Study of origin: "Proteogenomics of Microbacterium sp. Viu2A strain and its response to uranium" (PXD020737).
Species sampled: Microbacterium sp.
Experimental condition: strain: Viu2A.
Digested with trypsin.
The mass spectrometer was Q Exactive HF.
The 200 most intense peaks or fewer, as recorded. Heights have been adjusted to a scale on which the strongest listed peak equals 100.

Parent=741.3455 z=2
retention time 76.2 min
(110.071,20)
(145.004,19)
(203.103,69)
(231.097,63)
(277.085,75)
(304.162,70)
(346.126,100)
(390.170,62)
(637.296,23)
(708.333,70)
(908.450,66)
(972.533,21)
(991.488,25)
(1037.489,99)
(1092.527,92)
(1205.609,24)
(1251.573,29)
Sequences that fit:
1) TEDVESLAAFDER (99%)
Formula: C62H96N16O26
Calculated mass: 1480.6682 Da
Share of listed intensity explained: 60%
Observed mass: 1480.676 Da
What each peak is: 346.126: b3, 1037.489: y9, 304.162: y2, 708.333: y6, 203.103: a2, 908.450: y8, 231.097: b2, 637.296: y5